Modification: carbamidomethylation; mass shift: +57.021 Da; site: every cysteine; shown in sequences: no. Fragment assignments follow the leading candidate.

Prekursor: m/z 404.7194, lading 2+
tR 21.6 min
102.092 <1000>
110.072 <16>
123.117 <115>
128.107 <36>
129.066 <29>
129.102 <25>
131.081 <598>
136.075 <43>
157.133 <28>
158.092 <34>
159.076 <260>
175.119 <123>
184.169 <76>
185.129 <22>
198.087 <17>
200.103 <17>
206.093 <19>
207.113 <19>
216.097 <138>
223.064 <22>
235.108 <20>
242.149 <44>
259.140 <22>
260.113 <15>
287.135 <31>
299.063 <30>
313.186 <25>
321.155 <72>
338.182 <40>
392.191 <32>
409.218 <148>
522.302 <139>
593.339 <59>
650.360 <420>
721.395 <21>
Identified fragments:
129.066  internal AG
131.081  a2
136.075  imm Y
157.133  internal AL-28
158.092  y1-17
159.076  b2
175.119  y1
185.129  internal AL
198.087  b3-18
200.103  internal AGA
207.113  internal AY-28
216.097  b3
235.108  internal AY
242.149  internal GAL
259.140  a4
287.135  b4
313.186  internal AGAL
321.155  y2-17
338.182  y2
392.191  y3-17
409.218  y3
522.302  y4
593.339  y5
650.360  y6
721.395  y7
First choice: SAGALAYR
Estimated confidence: 0.99
Elemental formula: C35H57N11O11
Precursor mass error: +0.4 ppm
Explained intensity: 64%
Bond coverage: 7 of 7
Neutral mass: 807.424 Da

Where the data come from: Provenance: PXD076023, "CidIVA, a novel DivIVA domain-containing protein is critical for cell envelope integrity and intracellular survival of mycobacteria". Sample conditions: organism: Mycobacterium smegmatis; material: cell lysate immunoprecipitate; treatment: anti-FLAG pull-down; time: 12 h growth. Digestion enzyme: trypsin. MS2 spectra: HCD, acquired on orbitrap.